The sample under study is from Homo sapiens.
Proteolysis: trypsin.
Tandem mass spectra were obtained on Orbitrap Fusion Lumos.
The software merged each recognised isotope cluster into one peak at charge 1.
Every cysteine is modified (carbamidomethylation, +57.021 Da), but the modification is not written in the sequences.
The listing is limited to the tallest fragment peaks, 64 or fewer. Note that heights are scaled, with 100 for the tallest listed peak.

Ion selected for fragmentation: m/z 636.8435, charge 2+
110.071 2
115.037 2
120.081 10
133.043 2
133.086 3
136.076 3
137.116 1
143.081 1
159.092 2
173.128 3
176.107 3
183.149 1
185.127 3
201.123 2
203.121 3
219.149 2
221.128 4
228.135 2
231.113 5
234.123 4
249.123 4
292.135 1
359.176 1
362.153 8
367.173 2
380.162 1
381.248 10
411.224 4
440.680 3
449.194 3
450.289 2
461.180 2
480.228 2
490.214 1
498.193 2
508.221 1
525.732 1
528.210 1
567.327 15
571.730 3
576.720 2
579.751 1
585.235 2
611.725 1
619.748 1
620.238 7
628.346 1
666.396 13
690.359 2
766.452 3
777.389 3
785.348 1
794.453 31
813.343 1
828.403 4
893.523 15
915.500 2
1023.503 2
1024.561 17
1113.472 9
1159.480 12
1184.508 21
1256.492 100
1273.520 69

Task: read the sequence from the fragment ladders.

Given a precursor m/z of 636.8435 and a charge of 2+, the neutral mass equals 1271.672 Da.

y-ion ladder, read starting at the C-terminus, from H2O plus a proton (19.018):
y1 185.127: +166.109 = R(+10.01)
y3 381.248: +196.121 = a mass that would fit P + V
y4 567.327: +186.079 = W
y5 666.396: +99.069 = V
y6 794.453: +128.057 = Q
y7 893.523: +99.070 = V
y8 1024.561: +131.038 = M
From: last y ion; to: whole peptide (MH+); difference: 248.12 = a mass that would fit F + T

Reading from the N-terminal end, the b series starts at a proton (1.007):
b2 249.123: +248.116 = a mass that would fit F + T
b3 380.162: +131.039 = M

Reading, N- to C-terminus: {248.116}MVQVW{196.121}R(+10) (unresolved stretches are given as masses).

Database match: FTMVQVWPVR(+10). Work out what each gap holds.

The gap of 248.116 is FT, calculated 248.116.
The gap of 196.121 is PV, calculated 196.121.
Total: 1271.672 Da calculated, 1271.672 Da from the precursor.

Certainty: high, 99%
Ions assigned:
185.13 → y1
381.25 → y3
567.33 → y4
666.40 → y5
794.45 → y6
893.52 → y7
1024.56 → y8
249.12 → b2
380.16 → b3
231.11 → b2-H2O
362.15 → b3-H2O
221.13 → a2
359.18 → int(MVQ)
120.08 → imm F
159.09 → imm W